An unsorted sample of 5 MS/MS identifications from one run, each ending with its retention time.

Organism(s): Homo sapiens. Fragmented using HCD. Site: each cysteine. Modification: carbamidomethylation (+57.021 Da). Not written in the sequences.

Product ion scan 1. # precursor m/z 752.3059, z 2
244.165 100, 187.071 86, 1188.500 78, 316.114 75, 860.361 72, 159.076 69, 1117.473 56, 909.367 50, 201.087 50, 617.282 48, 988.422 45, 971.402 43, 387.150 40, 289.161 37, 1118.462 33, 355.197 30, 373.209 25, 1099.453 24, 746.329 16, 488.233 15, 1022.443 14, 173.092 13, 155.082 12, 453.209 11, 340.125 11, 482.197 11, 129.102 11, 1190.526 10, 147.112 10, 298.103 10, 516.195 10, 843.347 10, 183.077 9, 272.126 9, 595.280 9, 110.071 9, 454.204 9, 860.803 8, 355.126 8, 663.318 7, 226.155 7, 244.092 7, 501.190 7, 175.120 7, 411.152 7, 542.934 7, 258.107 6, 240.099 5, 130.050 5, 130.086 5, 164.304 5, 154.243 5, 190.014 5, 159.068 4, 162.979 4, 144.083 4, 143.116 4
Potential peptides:
#1 DAEAEQNEEDEPK, probability 90%
Fragment assignments:
129.102  y1-H2O+
130.086  y1-NH3+
147.112  y1+
159.076  a2+
173.092  int AE-CO
183.077  int AE-H2O
187.071  b2+
201.087  int AE
226.155  y2-H2O+
240.099  int EQ-H2O
244.092  int NE
244.165  y2+
258.107  int EQ
272.126  int AEA
298.103  b3-H2O+
316.114  b3+
355.197  y3-H2O+
373.209  y3+
387.150  b4+
488.233  y4+
516.195  b5+
617.282  y5+
746.329  y6+
843.347  y7-NH3+
860.361  y7+
971.402  y8-NH3+
988.422  y8+
1099.453  y9-H2O+
1117.473  y9+
1188.500  y10+
Retention time: 30.2 min

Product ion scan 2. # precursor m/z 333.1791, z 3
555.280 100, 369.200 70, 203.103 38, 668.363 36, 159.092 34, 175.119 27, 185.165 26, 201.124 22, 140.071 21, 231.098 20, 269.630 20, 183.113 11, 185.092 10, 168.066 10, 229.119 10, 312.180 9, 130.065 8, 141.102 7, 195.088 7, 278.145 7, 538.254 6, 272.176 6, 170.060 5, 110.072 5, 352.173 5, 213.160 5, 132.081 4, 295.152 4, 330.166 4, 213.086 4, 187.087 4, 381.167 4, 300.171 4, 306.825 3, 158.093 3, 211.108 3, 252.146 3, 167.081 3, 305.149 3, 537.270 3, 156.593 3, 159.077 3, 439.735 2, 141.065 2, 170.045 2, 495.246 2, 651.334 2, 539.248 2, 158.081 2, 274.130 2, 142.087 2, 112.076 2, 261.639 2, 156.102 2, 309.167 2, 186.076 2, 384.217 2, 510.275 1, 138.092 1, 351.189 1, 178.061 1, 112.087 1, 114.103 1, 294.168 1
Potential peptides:
#1 TEVLWGHR, probability 99%
Fragment assignments:
110.072  imm. H
112.087  imm. R-NH3
156.593  y2++
158.093  y1-NH3+
159.092  imm. W
175.119  y1+
185.165  int VL-CO
195.088  int GH
201.124  int EV-CO
203.103  a2+
211.108  int EV-H2O
213.086  b2-H2O+
213.160  int VL
229.119  int EV
231.098  b2+
269.630  y4-NH3++
272.176  int LW-CO
278.145  y4++
294.168  y2-H2O+
295.152  y2-NH3+
300.171  int LW
312.180  y2+
330.166  b3+
351.189  y3-H2O+
352.173  y3-NH3+
369.200  y3+
381.167  int WGH
384.217  y6++
439.735  y7-H2O++
537.270  y4-H2O+
538.254  y4-NH3+
555.280  y4+
651.334  y5-NH3+
668.363  y5+
Retention time: 31.0 min

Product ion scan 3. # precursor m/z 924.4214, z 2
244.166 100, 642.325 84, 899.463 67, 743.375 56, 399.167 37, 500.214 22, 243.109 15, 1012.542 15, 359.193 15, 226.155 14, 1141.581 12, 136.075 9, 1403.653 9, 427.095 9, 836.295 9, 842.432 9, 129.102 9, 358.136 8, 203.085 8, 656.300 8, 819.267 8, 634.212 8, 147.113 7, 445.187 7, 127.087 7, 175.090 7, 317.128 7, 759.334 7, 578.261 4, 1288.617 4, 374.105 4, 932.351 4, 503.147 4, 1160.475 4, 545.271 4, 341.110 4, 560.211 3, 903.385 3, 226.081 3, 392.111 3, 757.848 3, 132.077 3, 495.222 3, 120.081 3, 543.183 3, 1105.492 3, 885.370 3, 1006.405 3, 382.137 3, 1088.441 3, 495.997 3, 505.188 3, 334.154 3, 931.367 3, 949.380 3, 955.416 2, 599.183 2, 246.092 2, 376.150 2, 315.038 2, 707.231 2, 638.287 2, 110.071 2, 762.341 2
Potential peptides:
#1 AMNQDM(ox)EIGVTPWDPK, probability 99%
Fragment assignments:
129.102  y1-H2O+
147.113  y1+
175.090  a2+
203.085  b2+
226.155  y2-H2O+
243.109  int NQ
244.166  y2+
246.092  int MN
317.128  b3+
358.136  int NQD
359.193  y3+
374.105  int DM(ox)E-H2O
392.111  int DM(ox)E
399.167  int PWD
445.187  b4+
500.214  int TPWD
543.183  b5-NH3+
545.271  y4+
560.211  b5+
642.325  y5+
743.375  y6+
757.848  y13-NH3++
819.267  b7-NH3+
836.295  b7+
842.432  y7+
899.463  y8+
931.367  b8-H2O+
932.351  b8-NH3+
949.380  b8+
1006.405  b9+
1012.542  y9+
1088.441  b10-NH3+
1141.581  y10+
1288.617  y11+
1403.653  y12+
Retention time: 41.8 min

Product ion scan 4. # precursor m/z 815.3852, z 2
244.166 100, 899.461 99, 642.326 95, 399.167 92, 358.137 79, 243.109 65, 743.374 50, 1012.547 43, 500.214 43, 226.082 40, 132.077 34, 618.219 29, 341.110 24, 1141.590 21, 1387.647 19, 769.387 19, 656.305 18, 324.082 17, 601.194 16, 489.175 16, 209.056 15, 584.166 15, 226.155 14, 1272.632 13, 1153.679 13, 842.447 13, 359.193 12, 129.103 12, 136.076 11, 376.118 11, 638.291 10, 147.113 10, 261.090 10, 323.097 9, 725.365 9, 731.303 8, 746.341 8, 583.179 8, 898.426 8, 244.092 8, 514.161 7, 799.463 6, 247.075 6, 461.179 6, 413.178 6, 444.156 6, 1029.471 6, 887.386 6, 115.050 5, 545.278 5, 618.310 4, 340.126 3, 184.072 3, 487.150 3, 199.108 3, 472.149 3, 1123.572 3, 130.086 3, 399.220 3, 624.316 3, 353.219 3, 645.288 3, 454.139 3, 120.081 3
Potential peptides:
#1 NQDMEIGVTPWDPK, probability 99%
Fragment assignments:
129.103  y1-H2O+
130.086  y1-NH3+
147.113  y1+
199.108  int TP
226.082  b2-NH3+
226.155  y2-H2O+
243.109  b2+
244.092  int QD
244.166  y2+
247.075  int DM
261.090  int ME
340.126  b3-H2O+
341.110  b3-NH3+
358.137  b3+
359.193  y3+
376.118  int DME
399.167  int PWD
461.179  a4+
472.149  b4-NH3+
489.175  b4+
500.214  int TPWD
545.278  y4+
601.194  b5-NH3+
618.219  b5+
624.316  y5-H2O+
642.326  y5+
725.365  y6-H2O+
731.303  b6+
743.374  y6+
842.447  y7+
887.386  b8+
899.461  y8+
1012.547  y9+
1123.572  y10-H2O+
1141.590  y10+
1272.632  y11+
1387.647  y12+
Retention time: 45.1 min

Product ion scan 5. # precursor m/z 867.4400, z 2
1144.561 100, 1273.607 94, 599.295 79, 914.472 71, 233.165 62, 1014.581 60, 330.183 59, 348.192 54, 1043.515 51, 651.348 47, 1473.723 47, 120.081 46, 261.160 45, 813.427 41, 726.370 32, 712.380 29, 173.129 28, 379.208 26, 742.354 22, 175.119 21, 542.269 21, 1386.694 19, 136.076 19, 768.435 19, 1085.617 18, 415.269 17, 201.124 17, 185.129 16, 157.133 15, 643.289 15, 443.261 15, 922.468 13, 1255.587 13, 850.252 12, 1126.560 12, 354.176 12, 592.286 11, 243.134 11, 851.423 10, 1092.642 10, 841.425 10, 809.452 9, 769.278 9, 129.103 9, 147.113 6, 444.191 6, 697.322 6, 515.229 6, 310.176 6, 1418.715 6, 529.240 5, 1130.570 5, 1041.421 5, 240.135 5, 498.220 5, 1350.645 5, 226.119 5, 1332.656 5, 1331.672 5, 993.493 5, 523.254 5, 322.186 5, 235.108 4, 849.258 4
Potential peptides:
#1 LFSIETETTIGYGFR, probability 99%
Fragment assignments:
120.081  imm. F
136.076  imm. Y
173.129  int SI-CO
175.119  y1+
201.124  int SI
233.165  a2+
235.108  int FS
243.134  int IE
261.160  b2+
322.186  y2+
330.183  b3-H2O+
348.192  b3+
379.208  y3+
443.261  b4-H2O+
542.269  y4+
599.295  y5+
712.380  y6+
813.427  y7+
914.472  y8+
1043.515  y9+
1126.560  y10-H2O+
1144.561  y10+
1255.587  y11-H2O+
1273.607  y11+
1386.694  y12+
1473.723  y13+
Retention time: 53.6 min